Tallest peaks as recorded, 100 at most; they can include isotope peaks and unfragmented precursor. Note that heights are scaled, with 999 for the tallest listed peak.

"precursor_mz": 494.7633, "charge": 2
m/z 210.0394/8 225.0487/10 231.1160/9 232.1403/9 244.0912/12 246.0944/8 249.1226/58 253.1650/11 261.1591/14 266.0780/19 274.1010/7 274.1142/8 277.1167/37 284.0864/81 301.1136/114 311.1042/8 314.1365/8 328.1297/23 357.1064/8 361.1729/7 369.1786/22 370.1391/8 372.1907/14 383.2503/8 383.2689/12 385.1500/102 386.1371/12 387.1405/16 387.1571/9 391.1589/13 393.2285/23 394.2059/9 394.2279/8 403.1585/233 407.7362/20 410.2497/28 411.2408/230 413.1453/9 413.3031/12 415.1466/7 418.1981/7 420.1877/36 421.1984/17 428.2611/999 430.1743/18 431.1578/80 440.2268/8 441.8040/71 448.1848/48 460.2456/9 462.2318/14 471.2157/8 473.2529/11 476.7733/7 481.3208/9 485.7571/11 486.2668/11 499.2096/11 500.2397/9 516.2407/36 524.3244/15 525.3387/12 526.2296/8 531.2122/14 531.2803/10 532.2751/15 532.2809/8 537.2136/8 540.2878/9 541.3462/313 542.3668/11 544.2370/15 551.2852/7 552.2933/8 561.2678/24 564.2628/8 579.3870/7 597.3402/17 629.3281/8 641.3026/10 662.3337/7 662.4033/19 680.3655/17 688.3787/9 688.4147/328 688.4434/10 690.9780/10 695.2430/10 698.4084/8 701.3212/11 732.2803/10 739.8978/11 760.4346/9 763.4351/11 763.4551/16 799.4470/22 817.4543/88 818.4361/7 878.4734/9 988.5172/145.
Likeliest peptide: GNEFIPVGR
Confidence: high
Runners-up: -
Elemental formula: C44H69N13O13 | Precursor mass error: -1.8 ppm | Source protein: Phosphogluconate dehydratase (edd, A0A0H3CB86) | Residues: 274-282 | Order taken from the database: G1-N2, P6-V7, G8-R9
Fragment matches:
| m/z | ion |
|---|---|
| 232.1403 | y2+ |
| 428.2611 | y4+ |
| 541.3462 | y5+ |
| 688.4147 | y6+ |
| 817.4543 | y7+ |
| 301.1136 | b3+ |
| 448.1848 | b4+ |
| 561.2678 | b5+ |
| 410.2497 | y4-H2O+ |
| 411.2408 | y4-NH3+ |
| 524.3244 | y5-NH3+ |
| 799.4470 | y7-H2O+ |
| 284.0864 | b3-NH3+ |
| 430.1743 | b4-H2O+ |
| 431.1578 | b4-NH3+ |
| 544.2370 | b5-NH3+ |
| 641.3026 | b6-NH3+ |
| 420.1877 | a4+ |
| 485.7571 | p-H2O++ |
| 988.5172 | p+ |
| 244.0912 | internal NE |
| 249.1226 | internal EF-CO |
| 261.1591 | internal FI |
| 277.1167 | internal EF |
| 391.1589 | internal NEF |

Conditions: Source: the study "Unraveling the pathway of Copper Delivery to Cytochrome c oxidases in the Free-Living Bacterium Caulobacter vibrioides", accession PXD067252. The sample analysed here came from Caulobacter vibrioides NA1000. The protease here was trypsin. The experiment used timsTOF Pro as its mass spectrometer.